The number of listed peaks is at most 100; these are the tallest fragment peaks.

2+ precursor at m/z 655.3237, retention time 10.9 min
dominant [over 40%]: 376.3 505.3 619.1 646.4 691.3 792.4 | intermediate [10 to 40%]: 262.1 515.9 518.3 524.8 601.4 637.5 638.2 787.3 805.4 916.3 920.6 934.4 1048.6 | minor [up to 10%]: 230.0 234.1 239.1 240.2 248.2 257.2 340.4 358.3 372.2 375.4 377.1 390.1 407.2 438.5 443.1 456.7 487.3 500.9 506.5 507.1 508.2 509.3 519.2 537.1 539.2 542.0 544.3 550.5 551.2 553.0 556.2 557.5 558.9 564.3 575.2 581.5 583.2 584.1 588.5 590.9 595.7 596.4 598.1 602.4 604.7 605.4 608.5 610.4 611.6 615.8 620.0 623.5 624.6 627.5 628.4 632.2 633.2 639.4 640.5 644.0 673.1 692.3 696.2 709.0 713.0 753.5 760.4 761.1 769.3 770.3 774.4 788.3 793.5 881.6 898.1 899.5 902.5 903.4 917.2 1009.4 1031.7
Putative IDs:
1. TC[Carbamidomethyl]QQTWEK[TMT6plex], probability 99%
Modified residues: carbamidomethylation on C2 and a TMT 6/10/11-plex tag on K8 | Elemental formula: C53[13C]4H89N14[15N]O18S | Monoisotopic mass: 1308.6335 Da | Precursor mass error: -0.5 ppm | Share of listed intensity explained: 73% | Bonds covered: 6 of 7 | Observed mass: 1308.633 Da | Order not shown by the fragments: T1-C2
Labelled peaks: a2 at 234.1 | b2 at 262.1 | y1-18 at 358.3 | y1 at 376.3 | y1 isotope at 377.1 | b3 at 390.1 | y2 at 505.3 | y2 isotope at 506.5 | y6-18^2 at 515.9 | b4 at 518.3 | b4 isotope at 519.2 | y6^2 at 524.8 | b5-18 at 601.4 | b5 at 619.1 | b5 isotope at 620.0 | precursor-18^2 at 646.4 | y3 at 691.3 | y3 isotope at 692.3 | y4-18 at 774.4 | b6-18 at 787.3 | y4 at 792.4 | y4 isotope at 793.5 | b6 at 805.4 | y5-18 at 902.5 | b7-18 at 916.3 | b7-18 isotope at 917.2 | y5 at 920.6 | b7 at 934.4 | y6 at 1048.6

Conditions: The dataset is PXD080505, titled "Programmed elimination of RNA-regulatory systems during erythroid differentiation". Species in the dataset: Homo sapiens and Mus musculus. Experimental condition: material: sorted blood reticulocytes; method: TMT multiplexed, SPS-MS3 with FAIMS; fraction: BPRP fraction 07. Proteins were proteolysed with trypsin. Fragmentation = CID. The fragment scans are low resolution (about ±0.5 m/z).